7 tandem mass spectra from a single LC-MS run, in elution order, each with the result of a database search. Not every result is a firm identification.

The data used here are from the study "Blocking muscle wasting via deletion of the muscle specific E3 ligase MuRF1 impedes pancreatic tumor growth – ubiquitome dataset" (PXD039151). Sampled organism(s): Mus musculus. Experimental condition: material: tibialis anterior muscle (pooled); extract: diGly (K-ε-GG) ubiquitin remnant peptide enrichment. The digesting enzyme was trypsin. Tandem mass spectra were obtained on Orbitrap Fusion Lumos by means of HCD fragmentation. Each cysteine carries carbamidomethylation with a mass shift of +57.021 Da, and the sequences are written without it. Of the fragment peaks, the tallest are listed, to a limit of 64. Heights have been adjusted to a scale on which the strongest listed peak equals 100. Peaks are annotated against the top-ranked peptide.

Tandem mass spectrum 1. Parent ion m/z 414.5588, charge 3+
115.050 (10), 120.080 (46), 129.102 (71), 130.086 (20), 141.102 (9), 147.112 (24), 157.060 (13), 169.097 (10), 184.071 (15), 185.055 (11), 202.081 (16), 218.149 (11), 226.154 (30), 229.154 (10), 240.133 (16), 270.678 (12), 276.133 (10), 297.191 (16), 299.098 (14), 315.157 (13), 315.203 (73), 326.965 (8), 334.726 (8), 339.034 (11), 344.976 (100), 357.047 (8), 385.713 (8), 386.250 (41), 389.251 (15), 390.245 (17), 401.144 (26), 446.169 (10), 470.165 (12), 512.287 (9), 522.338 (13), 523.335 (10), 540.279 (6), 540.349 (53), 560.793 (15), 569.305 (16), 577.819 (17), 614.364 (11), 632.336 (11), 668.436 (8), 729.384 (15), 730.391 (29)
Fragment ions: 147.112 (y1 +K) | 218.149 (y2 +A) | 315.203 (y3 +P) | 540.349 (y5 +PK) | 270.678 (y5++) | 668.436 (y6 +K) | 334.726 (y6++) | 577.819 (y10++) | 202.081 (b2 +SN) | 299.098 (b3 +N(-17.03)) | 446.169 (b4 +F) | 129.102 (y1-H2O) | 130.086 (y1-NH3) | 297.191 (y3-H2O) | 390.245 (y7-NH3++) | 512.287 (y9-NH3++) | 569.305 (y10-NH3++) | 184.071 (b2-H2O) | 185.055 (b2-NH3) | 141.102 (internal-PA-CO) | 169.097 (internal-PA) | 226.154 (internal-KP) | 276.133 (internal-FQ) | 120.080 (Imm-F)
ID: SNN(-17.03)FQKPKPAK
Estimated probability: 0.45
Other possibilities: SNNFQ(-17.03)KPKPAK (confidence 0.25)
The fragments leave the site open.

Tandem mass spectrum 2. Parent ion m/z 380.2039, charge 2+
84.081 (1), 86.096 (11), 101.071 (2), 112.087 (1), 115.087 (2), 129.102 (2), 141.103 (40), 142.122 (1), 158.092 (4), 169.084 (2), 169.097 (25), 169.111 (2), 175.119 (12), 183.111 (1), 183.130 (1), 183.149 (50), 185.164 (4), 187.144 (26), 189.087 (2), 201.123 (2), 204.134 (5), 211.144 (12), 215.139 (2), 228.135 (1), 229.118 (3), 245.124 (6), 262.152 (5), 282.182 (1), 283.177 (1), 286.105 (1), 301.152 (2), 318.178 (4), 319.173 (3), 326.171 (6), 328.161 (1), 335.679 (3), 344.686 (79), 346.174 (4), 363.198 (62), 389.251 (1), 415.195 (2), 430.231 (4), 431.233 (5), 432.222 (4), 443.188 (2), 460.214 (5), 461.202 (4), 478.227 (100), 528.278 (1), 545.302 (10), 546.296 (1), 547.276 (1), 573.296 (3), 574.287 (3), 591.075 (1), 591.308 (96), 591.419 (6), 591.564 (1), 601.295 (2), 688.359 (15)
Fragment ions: 175.119 (y1 +R) | 262.152 (y2 +S) | 363.198 (y3 +T) | 478.227 (y4 +D) | 591.308 (y5 +L) | 688.359 (y6 +P) | 344.686 (y6++) | 169.097 (b2 +AP) | 282.182 (b3 +L) | 158.092 (y1-NH3) | 245.124 (y2-NH3) | 346.174 (y3-NH3) | 460.214 (y4-H2O) | 461.202 (y4-NH3) | 573.296 (y5-H2O) | 574.287 (y5-NH3) | 335.679 (y6-H2O++) | 141.103 (a2) | 183.149 (internal-PL-CO) | 189.087 (internal-TS) | 201.123 (internal-LD-CO) | 211.144 (internal-PL) | 229.118 (internal-LD) | 326.171 (internal-PLD) | 86.096 (Imm-L/I) | 112.087 (Imm-R-NH3)
ID: APLDTSR
Estimated probability: 0.99
Other possibilities: nothing close
Mods: none
Monoisotopic mass: 758.3923 Da
Precursor mass error: +1.3 ppm

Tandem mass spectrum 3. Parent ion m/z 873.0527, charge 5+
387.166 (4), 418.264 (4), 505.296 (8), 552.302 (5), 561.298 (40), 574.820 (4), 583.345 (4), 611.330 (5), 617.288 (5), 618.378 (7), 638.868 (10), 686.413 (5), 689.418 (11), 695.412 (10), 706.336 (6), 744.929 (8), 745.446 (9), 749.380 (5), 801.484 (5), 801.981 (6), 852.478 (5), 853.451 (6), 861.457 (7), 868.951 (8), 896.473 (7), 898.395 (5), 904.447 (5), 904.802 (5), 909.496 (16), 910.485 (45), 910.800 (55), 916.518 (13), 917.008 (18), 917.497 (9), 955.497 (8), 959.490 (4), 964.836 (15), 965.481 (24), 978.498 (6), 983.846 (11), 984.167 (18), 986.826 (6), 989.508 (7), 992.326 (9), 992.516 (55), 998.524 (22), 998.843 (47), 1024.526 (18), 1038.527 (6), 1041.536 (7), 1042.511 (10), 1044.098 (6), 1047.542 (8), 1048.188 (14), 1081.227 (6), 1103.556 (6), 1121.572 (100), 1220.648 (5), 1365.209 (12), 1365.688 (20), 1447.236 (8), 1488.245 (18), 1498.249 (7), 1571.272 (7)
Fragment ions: 418.264 (y4) | 505.296 (y5 +S) | 618.378 (y6 +L) | 689.418 (y7 +A) | 852.478 (y8 +Y) | 909.496 (y9 +G) | 1024.526 (y10 +D) | 1121.572 (y11 +P) | 561.298 (y11++) | 1220.648 (y12 +V) | 574.820 (b10++) | 638.868 (b11++ +K) | 695.412 (b12++ +L) | 744.929 (b13++ +V) | 801.484 (b14++ +I) | 916.518 (b16++ +DD) | 1044.098 (b18++ +VR) | 1365.209 (b24++) | 910.485 (b24+++) | 964.836 (b25+++ +Y) | 998.524 (b26+++ +T) | 1047.542 (b27+++ +F) | 1103.556 (y11-H2O) | 686.413 (b12-H2O++) | 1488.245 (b26-H2O++) | 617.288 (internal-PDGYAL) | 801.981 (b14++ 13C)
ID: ITISHVGRFHKLVIDDVRPEDEGDYTFVPDGYALSLSAK with an M+1 precursor
Estimated probability: 0.99
Other possibilities: nothing close
Mods: none
Monoisotopic mass: 4359.2176 Da

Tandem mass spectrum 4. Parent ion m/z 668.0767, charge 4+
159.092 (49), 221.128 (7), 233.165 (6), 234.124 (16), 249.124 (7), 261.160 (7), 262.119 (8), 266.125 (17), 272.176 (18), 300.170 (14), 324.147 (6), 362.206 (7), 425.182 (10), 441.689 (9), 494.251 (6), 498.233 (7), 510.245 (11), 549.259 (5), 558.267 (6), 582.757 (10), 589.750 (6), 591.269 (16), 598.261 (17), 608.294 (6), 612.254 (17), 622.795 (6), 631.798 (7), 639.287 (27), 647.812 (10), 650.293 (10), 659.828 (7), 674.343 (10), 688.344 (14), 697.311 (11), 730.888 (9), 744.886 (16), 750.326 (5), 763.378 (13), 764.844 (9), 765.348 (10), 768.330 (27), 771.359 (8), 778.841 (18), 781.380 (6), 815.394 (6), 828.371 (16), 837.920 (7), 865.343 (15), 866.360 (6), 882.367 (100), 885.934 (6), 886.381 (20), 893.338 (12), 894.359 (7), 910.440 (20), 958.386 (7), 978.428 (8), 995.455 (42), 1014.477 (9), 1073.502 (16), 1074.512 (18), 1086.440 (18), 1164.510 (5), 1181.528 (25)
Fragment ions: 510.245 (y4) | 639.287 (y5 +E) | 768.330 (y6 +E) | 882.367 (y7 +N) | 441.689 (y7++) | 995.455 (y8 +I) | 498.233 (y8++) | 1181.528 (y9 +W) | 591.269 (y9++) | 647.812 (y10++ +I) | 494.251 (b4) | 608.294 (b5 +N) | 771.359 (b6 +Y) | 886.381 (b7 +D) | 1014.477 (b8 +K) | 558.267 (b9++ +T) | 631.798 (b10++ +F) | 688.344 (b11++ +L) | 744.886 (b12++ +I) | 837.920 (b13++ +W) | 750.326 (y6-H2O) | 865.343 (y7-NH3) | 978.428 (y8-NH3) | 1164.510 (y9-NH3) | 582.757 (y9-NH3++) | 549.259 (b9-H2O++) | 622.795 (b10-H2O++) | 221.128 (internal-TF-CO) | 233.165 (internal-FL-CO) | 249.124 (internal-TF) | 261.160 (internal-FL) | 272.176 (internal-IW-CO) | 300.170 (internal-IW) | 324.147 (internal-WH) | 362.206 (internal-TFL) | 159.092 (Imm-W)
ID: GIWHNYDKTFLIWINEED(-18.01)HTR
Estimated probability: 0.50
Other possibilities: GIWHNYDKTFLIWINEEDHT(-18.01)R (confidence 0.35)
The fragments leave the site open.

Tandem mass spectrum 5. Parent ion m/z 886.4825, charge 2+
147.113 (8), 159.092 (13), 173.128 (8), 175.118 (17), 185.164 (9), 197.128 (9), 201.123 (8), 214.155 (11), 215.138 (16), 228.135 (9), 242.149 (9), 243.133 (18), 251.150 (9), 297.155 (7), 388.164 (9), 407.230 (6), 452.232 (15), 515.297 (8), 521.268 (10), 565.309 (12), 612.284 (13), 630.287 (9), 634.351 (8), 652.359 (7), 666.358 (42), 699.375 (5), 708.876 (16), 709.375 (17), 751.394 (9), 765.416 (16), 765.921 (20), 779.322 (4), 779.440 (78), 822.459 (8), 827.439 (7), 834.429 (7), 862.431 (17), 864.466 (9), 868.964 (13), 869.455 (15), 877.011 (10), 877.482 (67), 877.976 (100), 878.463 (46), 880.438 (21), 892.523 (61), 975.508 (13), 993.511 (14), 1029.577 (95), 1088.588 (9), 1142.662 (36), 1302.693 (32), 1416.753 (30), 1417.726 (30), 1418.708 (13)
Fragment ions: 175.118 (y1 +R) | 452.232 (y3 +YN) | 565.309 (y4 +L) | 666.358 (y5 +T) | 779.440 (y6 +I) | 892.523 (y7 +I) | 1029.577 (y8 +H) | 515.297 (y8++) | 1142.662 (y9 +L) | 1302.693 (y10 +C) | 1416.753 (y11 +N) | 708.876 (y11++) | 765.416 (y12++ +L) | 243.133 (b2 +Q(+0.98)L) | 630.287 (b5 +LNC) | 880.438 (b7 +LH) | 993.511 (b8 +I) | 612.284 (b5-H2O) | 862.431 (b7-H2O) | 975.508 (b8-H2O) | 1088.588 (b9-H2O) | 652.359 (b11-NH3++) | 215.138 (a2) | 877.482 (precursor-H2O++) | 877.976 (precursor-NH3++) | 228.135 (internal-LN) | 251.150 (internal-LH) | 388.164 (internal-LNC) | 709.375 (y11++ 13C) | 765.921 (y12++ 13C)
ID: Q(+0.98)LLNCLHIITLYNR
Estimated probability: 0.98
Other possibilities: nothing close
Mods: deamidation on Q1
Monoisotopic mass: 1770.9451 Da
Precursor mass error: +3.0 ppm

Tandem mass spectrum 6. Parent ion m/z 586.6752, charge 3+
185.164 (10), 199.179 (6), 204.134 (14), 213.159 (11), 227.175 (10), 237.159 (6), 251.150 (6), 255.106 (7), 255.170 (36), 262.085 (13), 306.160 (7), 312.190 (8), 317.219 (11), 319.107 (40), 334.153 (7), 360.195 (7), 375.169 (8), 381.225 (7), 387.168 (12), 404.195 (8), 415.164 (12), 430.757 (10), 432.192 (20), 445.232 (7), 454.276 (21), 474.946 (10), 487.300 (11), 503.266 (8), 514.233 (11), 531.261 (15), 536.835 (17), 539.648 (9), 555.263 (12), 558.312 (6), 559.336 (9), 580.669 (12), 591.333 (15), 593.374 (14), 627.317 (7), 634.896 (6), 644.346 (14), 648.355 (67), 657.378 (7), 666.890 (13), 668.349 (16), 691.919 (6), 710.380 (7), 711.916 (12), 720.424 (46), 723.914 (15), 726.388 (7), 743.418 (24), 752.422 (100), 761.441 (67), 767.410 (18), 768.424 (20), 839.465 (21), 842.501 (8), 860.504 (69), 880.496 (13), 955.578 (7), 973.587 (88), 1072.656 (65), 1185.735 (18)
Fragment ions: nothing assigned
ID: not identified

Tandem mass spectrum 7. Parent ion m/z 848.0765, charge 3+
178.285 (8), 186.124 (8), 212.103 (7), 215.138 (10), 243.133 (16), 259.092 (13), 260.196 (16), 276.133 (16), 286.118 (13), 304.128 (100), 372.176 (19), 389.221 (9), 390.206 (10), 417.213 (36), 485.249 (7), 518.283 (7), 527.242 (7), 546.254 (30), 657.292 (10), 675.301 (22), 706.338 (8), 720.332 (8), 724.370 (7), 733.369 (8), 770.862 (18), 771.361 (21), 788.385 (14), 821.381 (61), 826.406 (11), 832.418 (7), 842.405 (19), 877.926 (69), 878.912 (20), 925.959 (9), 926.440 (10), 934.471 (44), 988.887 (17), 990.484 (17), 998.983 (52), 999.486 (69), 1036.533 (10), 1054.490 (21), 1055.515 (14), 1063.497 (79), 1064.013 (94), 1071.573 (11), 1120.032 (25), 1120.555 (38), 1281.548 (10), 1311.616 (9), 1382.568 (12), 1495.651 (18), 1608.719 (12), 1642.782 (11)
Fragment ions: 260.196 (y2 +IK) | 518.283 (y4 +EE) | 733.369 (y6 +SQ) | 1036.533 (y8 +RF) | 1311.616 (y10 +CD) | 720.332 (y11++ +Q) | 770.862 (y12++ +T) | 821.381 (y13++ +T) | 877.926 (y14++ +L) | 934.471 (y15++ +L) | 998.983 (y16++ +E) | 1063.497 (y17++ +E) | 1120.032 (y18++ +L) | 304.128 (b2 +(+27.99)-QF) | 417.213 (b3 +L) | 546.254 (b4 +E) | 675.301 (b5 +E) | 788.385 (b6 +L) | 925.959 (y15-NH3++) | 990.484 (y16-NH3++) | 1054.490 (y17-H2O++) | 286.118 (b2-H2O) | 657.292 (b5-H2O) | 771.361 (b6-NH3) | 276.133 (a2) | 389.221 (a3) | 842.405 (precursor-NH3+++) | 215.138 (internal-LT) | 243.133 (internal-LE) | 259.092 (internal-EE) | 372.176 (internal-LEE) | 999.486 (y16++ 13C)
ID: (+27.99)-QFLEELLTTQCDRFSQEEIK
Estimated probability: 0.90
Other possibilities: nothing close
Mods: formylation on the N-terminus
Monoisotopic mass: 2541.2057 Da
Precursor mass error: +0.8 ppm